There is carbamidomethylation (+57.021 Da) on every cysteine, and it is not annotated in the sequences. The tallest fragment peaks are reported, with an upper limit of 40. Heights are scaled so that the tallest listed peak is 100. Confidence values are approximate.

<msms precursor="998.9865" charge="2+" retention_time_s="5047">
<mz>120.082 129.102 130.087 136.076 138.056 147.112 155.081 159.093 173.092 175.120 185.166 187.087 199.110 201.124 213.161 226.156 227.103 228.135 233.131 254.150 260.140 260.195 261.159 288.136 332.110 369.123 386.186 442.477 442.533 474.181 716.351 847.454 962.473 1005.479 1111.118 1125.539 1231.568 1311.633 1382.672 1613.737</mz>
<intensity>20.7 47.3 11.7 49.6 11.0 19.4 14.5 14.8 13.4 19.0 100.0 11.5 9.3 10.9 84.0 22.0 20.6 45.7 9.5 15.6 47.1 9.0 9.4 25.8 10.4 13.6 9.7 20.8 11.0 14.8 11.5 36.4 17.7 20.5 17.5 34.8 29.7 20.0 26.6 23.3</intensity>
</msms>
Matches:
1) LVATDDAWYDELRNSTK [90%]
Modifications: none; Cleavages seen: 7 of 16; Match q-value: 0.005; Source protein: Phosphate/phosphite/phosphonate ABC transporter, periplasmic binding protein (HMPREF9195_00024, A0AA87TFY4); Location: 335-351; Measured neutral mass: 1995.958 Da; Order not shown by the fragments: L1-V2, A3-D6, E11-T16
Fragment assignments: 129.102 y1-H2O, 130.087 y1-NH3, 136.076 imm. Y, 147.112 y1, 155.081 AT-H2O internal, 159.093 imm. W, 173.092 AT internal, 185.166 a2, 213.161 b2, 332.110 TDD internal, 847.454 y7, 962.473 y8, 1125.539 y9, 1311.633 y10, 1382.672 y11

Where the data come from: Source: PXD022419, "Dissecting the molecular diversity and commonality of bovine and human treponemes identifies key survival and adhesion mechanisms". Sample details: organism: Treponema sp. T19; material: cell pellet. Enzyme: trypsin. The spectra were recorded on Q Exactive.